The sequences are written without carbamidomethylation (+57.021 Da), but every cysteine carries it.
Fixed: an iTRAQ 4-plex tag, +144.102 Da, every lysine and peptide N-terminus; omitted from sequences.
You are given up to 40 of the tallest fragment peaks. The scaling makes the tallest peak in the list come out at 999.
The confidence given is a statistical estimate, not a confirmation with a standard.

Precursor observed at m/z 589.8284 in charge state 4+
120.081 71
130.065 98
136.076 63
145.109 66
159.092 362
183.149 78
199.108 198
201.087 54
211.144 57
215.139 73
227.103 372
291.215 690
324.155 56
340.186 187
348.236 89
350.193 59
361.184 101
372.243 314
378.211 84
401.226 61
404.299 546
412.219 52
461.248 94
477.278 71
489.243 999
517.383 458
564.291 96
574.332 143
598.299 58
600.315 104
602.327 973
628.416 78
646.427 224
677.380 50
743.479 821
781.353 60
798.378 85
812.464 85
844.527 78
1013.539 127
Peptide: SEQIPLSNWAELTPELLK, probability 99%
Modifications: only the fixed ones
Theoretical neutral mass: 2355.2929 Da
Precursor error: -3.6 ppm
Intensity explained: 87%
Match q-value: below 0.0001
Order not shown by the fragments: S1-E2, P5-L6, S7-N8, W9-L12
Explained peaks:
489.243: b3
602.327: b4
743.479: y5
291.215: y1
404.299: y2
517.383: y3
227.103: int. PE
159.092: imm(W)
372.243: y5++
646.427: y4
199.108: int. TP
340.186: int. PEL
574.332: a4
1013.539: b8
361.184: b2
461.248: a3
812.464: b6
183.149: int. IP-CO
844.527: y6
628.416: y4-H2O
215.139: int. LT
145.109: whole tag
598.299: int. PLSNW
211.144: int. IP
201.087: int. AE
412.219: int. PLSN

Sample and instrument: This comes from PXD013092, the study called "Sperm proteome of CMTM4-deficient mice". This one is from Mus musculus. Experimental condition: material: sperm; itraq mix: Cmtm4 knockout and wild type. Proteolytic enzyme: trypsin. Spectra were acquired on Q Exactive.